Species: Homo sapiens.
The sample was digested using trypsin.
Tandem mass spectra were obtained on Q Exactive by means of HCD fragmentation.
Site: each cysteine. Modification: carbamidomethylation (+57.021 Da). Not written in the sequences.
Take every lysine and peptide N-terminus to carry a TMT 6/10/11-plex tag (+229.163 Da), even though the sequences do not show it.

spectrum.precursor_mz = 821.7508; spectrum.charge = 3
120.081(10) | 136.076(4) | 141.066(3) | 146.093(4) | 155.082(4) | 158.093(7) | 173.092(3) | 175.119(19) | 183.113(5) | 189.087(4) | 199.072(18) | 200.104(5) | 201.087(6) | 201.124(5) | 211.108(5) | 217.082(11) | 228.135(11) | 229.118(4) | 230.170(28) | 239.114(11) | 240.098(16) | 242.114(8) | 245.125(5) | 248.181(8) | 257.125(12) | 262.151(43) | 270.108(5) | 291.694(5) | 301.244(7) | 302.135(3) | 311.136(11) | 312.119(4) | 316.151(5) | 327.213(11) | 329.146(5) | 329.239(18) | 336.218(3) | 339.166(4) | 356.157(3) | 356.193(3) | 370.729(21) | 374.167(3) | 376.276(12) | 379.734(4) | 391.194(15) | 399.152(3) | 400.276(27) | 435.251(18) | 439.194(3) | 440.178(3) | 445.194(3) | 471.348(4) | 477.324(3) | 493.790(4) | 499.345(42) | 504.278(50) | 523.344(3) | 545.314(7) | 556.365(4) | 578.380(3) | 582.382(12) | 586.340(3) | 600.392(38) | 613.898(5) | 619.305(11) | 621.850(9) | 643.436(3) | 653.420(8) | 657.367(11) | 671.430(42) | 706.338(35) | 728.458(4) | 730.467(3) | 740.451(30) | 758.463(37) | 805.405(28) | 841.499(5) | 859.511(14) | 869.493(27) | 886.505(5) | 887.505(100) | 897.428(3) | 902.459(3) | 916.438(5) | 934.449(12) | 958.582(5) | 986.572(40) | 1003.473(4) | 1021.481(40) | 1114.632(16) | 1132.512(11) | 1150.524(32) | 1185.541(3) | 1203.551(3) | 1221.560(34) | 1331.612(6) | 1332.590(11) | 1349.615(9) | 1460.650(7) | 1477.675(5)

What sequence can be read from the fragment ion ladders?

For precursor m/z 821.7508 and charge 3+: neutral mass 2462.231 Da.

Take water plus a proton (19.018) as the start and read the y series from the C-terminus:
y1 175.119: +156.101 = R
y2 262.151: +87.032 = S
y3 391.194: +129.043 = E
y4 504.278: +113.084 = L/I
y5 619.305: +115.027 = D
y6 706.338: +87.033 = S
y7 805.405: +99.067 = V
y8 934.449: +129.044 = E
y9 1021.481: +87.032 = S
y10 1150.524: +129.043 = E
y11 1221.560: +71.036 = A
y12 1349.615: +128.055 = Q
y13 1477.675: +128.060 = Q
Gap from the last y ion to MH+: 985.56 = a gap, left open

Take a proton (1.007) as the start and read the b series from the N-terminus:
b1 329.239: +328.232 = V with the terminal +229.16
b2 400.276: +71.037 = A
b3 499.345: +99.069 = V
b4 600.392: +101.047 = T
b5 671.430: +71.038 = A
b6 758.463: +87.033 = S
b7 887.505: +129.042 = E
b8 986.572: +99.067 = V
b9 1114.632: +128.060 = Q

The peptide that matches is VAVTASEVQQAESEVSDIESR, with a calculated mass of 2462.234 Da. The mass differences alone cannot distinguish L from I.

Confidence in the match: confident
Identified fragments: TA-H2O internal (155.082), y1-NH3 (158.093), TA internal (173.092), y1 (175.119), VT-H2O internal (183.113), SE-CO internal (189.087), SE-H2O internal (199.072), QA internal (200.104), AE internal (201.087), VT internal (201.124), EV-H2O internal (211.108), SE internal (217.082), VQ internal (228.135), EV internal (229.118), cleaved tag (230.170), y2-NH3 (245.125), QQ internal (257.125), y2 (262.151), a1 (301.244), VSD internal (302.135), QAE-H2O internal (311.136), SEV internal (316.151), QAE internal (329.146), b1 (329.239), VQQ internal (356.193), y3-NH3 (374.167), y3 (391.194), b2 (400.276), ESEV internal (445.194), a3 (471.348), b3 (499.345), y4 (504.278), b4-H2O (582.382), b4 (600.392), y5 (619.305), a5 (643.436), b5-H2O (653.420), b5 (671.430), y6 (706.338), a6 (730.467), b6-H2O (740.451), b6 (758.463), y7 (805.405), a7 (859.511), b7-H2O (869.493), b7 (887.505), y8-H2O (916.438), y8 (934.449), a8 (958.582), b8 (986.572), y9-H2O (1003.473), y9 (1021.481), b9 (1114.632), y10-H2O (1132.512), y10 (1150.524), y11-H2O (1203.551), y11 (1221.560), y12-H2O (1331.612), y12-NH3 (1332.590), y12 (1349.615), y13-NH3 (1460.650), y13 (1477.675)